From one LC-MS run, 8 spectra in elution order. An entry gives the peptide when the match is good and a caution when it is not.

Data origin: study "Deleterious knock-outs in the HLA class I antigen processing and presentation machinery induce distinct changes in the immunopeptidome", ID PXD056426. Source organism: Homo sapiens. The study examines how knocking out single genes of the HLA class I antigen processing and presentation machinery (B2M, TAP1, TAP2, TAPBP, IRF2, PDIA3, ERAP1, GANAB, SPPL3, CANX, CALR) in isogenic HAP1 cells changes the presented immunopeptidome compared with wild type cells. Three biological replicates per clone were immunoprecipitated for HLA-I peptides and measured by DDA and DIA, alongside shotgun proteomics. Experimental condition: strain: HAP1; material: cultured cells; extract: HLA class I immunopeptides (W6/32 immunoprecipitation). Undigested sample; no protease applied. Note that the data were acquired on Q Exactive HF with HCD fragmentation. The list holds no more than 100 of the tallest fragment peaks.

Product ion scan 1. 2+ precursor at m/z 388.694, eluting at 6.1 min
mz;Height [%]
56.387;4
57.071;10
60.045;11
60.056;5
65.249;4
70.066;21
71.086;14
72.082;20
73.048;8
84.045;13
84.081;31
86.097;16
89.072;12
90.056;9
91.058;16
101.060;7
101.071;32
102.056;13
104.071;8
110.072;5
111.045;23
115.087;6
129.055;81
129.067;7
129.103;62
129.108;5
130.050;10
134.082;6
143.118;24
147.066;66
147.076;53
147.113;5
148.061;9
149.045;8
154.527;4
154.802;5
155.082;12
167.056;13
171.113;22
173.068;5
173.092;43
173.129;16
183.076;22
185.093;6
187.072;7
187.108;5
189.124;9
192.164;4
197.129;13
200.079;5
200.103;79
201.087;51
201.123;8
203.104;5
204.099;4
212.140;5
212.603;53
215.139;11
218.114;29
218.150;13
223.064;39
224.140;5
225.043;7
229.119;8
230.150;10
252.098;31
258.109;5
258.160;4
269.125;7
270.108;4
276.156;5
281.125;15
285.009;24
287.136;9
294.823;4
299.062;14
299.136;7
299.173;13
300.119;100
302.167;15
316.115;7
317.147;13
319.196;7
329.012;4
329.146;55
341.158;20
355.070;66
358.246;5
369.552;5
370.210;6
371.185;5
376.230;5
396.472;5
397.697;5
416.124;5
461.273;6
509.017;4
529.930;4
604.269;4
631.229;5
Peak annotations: no assignments
Best candidate: unassigned

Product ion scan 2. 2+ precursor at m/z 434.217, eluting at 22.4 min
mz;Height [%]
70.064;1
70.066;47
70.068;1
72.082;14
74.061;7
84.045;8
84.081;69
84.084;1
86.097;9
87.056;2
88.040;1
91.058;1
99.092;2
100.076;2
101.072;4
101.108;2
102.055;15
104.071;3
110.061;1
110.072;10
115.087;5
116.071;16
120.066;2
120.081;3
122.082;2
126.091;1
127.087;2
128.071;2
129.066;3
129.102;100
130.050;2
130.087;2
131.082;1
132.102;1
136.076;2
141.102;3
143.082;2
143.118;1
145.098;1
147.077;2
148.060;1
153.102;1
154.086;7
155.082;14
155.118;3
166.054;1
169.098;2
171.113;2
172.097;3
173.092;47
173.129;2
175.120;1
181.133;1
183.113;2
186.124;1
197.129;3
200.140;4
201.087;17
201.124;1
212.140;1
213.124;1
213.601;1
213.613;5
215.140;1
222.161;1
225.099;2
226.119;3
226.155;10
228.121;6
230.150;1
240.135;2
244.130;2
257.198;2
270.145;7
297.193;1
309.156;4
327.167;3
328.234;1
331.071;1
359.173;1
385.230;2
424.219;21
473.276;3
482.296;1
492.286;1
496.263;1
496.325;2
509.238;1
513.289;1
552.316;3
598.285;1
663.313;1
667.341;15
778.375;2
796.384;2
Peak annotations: 116.071 -> y(1) +P | 173.092 -> y(2) +G | 270.145 -> y(3) +P | 327.167 -> y(4) +G | 424.219 -> y(5) +P | 552.316 -> y(6) +K | 667.341 -> y(7) +D | 796.384 -> y(8) +E | 201.087 -> b(2) +AE | 598.285 -> b(6) | 155.082 -> y(2)-H2O | 309.156 -> y(4)-H2O | 778.375 -> y(8)-H2O | 213.601 -> b(4)-H2O++ | 70.066 -> imm. P | 84.045 -> imm. E-H2O | 84.081 -> imm. K-NH3 | 88.040 -> imm. D | 101.108 -> imm. K | 102.055 -> imm. E
Best candidate: AEDKPGPGP [confident]

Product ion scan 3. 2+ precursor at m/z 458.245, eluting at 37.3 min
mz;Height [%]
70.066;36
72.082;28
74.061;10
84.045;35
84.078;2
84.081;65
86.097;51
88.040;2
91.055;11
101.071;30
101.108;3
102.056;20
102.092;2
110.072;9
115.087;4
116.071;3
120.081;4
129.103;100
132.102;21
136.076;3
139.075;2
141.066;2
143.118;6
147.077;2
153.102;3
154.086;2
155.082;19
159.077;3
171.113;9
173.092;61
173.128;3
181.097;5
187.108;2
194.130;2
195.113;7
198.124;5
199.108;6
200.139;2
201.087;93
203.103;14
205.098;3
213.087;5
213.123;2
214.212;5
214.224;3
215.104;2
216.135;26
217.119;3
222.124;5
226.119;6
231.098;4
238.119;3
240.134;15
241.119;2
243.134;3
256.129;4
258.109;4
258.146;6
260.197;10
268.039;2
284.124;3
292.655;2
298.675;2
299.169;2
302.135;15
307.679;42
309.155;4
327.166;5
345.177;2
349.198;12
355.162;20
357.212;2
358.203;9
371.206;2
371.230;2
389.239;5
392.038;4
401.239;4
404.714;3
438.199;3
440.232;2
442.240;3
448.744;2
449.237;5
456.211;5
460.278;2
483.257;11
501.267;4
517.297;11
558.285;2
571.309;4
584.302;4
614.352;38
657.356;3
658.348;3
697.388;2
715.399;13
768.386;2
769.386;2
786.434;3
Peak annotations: 132.102 -> y(1) +I | 260.197 -> y(2) +K | 389.239 -> y(3) +E | 460.278 -> y(4) +A | 517.297 -> y(5) +G | 614.352 -> y(6) +P | 307.679 -> y(6)++ | 715.399 -> y(7) +T | 358.203 -> y(7)++ | 201.087 -> b(2) +AE | 302.135 -> b(3) +T | 456.211 -> b(5) +PG | 371.230 -> y(3)-H2O | 298.675 -> y(6)-H2O++ | 299.169 -> y(6)-NH3++ | 697.388 -> y(7)-H2O | 349.198 -> y(7)-H2O++ | 284.124 -> b(3)-H2O | 438.199 -> b(5)-H2O | 173.092 -> a(2) | 449.237 -> prec-H2O++ | 155.082 -> int(PG) | 171.113 -> int(TP-CO) | 181.097 -> int(TP-H2O) | 199.108 -> int(TP) | 203.103 -> int(ET-CO) | 213.087 -> int(ET-H2O) | 226.119 -> int(PGA) | 231.098 -> int(ET) | 238.119 -> int(TPG-H2O) | 240.134 -> int(EK-H2O) | 256.129 -> int(TPG) | 258.109 -> int(GAE) | 258.146 -> int(EK) | 327.166 -> int(TPGA) | 355.162 -> int(PGAE) | 483.257 -> int(PGAEK) | 70.066 -> imm. P | 74.061 -> imm. T | 84.045 -> imm. E-H2O | 84.081 -> imm. K-NH3 | 86.097 -> imm. L/I | 101.108 -> imm. K | 102.056 -> imm. E
Best candidate: AETPGAEKI [confident]

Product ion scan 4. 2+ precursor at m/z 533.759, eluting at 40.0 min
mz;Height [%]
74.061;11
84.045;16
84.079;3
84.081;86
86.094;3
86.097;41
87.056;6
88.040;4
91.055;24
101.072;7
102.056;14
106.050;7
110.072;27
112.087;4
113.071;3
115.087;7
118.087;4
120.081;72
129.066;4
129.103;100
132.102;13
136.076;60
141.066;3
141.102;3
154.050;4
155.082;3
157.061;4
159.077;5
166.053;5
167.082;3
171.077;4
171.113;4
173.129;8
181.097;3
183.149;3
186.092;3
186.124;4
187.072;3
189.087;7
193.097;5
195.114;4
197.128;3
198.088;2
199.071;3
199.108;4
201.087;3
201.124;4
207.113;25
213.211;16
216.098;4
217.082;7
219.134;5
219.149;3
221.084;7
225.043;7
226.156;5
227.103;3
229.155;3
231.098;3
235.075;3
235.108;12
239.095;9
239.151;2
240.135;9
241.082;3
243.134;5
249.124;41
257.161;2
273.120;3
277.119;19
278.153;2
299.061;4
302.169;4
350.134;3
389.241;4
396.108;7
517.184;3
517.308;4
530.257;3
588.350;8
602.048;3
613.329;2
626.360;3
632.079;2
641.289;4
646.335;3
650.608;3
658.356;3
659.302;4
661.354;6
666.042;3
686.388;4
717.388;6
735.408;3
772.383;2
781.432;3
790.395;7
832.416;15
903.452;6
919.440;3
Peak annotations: 132.102 -> y(1) +L | 389.241 -> y(3) +KE | 661.354 -> y(6) +GSQ | 790.395 -> y(7) +E | 919.440 -> y(8) +E | 277.119 -> b(2) +FE | 243.134 -> y(2)-H2O | 772.383 -> y(7)-H2O | 249.124 -> a(2) | 273.120 -> int(GSQ) | 84.045 -> imm. E-H2O | 84.081 -> imm. K-NH3 | 86.097 -> imm. L/I | 101.072 -> imm. Q | 102.056 -> imm. E | 120.081 -> imm. F
Best candidate: FEEGSQKEL [fairly confident]

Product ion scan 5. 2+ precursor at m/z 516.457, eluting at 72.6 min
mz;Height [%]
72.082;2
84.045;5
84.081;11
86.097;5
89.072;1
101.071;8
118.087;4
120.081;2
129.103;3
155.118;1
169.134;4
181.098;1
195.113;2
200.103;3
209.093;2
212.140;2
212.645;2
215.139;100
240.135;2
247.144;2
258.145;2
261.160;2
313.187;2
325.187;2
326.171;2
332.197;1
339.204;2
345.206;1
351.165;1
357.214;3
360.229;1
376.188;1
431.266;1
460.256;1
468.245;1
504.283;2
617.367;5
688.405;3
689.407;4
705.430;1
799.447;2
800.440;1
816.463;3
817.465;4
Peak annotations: no assignments
Best candidate: none found

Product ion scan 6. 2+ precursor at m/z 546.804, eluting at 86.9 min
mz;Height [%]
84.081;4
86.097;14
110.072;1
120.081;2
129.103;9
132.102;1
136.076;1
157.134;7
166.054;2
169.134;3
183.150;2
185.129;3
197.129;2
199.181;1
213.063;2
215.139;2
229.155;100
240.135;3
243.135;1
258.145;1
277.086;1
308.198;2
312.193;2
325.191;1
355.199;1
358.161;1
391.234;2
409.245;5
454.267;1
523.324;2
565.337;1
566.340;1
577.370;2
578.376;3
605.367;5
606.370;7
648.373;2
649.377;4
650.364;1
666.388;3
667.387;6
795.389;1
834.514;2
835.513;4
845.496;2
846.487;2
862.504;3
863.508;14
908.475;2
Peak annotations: no assignments
Best candidate: unidentified

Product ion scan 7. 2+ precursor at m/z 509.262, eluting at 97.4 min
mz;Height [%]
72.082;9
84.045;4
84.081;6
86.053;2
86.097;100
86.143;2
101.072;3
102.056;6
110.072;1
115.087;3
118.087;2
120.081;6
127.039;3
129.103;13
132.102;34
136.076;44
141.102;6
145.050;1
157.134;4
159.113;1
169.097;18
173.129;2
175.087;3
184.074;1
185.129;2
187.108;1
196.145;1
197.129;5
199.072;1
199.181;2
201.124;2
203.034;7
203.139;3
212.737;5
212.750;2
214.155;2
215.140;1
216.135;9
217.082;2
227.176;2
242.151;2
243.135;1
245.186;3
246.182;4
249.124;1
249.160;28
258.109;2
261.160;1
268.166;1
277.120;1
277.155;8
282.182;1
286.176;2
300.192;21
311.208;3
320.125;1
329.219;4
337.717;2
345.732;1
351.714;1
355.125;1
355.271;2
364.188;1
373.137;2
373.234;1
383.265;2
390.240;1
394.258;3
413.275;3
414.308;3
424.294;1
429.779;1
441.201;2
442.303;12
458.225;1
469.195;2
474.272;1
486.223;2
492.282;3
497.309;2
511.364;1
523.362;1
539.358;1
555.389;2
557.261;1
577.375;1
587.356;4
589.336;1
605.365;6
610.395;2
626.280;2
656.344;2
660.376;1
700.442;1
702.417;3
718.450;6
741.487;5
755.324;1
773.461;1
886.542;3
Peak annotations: 132.102 -> y(1) +L | 245.186 -> y(2) +I | 258.109 -> b(2) +QE | 373.137 -> b(3) +D | 486.223 -> b(4) +L | 557.261 -> b(5) +A | 227.176 -> y(2)-H2O | 355.125 -> b(3)-H2O | 469.195 -> b(4)-NH3 | 626.280 -> b(6)-H2O | 755.324 -> b(7)-H2O | 101.072 -> a(1) | 458.225 -> a(4) | 84.045 -> imm. E-H2O | 86.097 -> imm. L/I | 102.056 -> imm. E
Best candidate: QEDLASEIL [fairly confident]

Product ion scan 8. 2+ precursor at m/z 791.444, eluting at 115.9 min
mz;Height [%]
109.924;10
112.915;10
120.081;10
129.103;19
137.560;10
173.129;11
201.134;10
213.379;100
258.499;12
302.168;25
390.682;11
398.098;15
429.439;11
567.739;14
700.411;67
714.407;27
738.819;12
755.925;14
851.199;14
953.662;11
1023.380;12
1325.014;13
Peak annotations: no assignments
Best candidate: not identified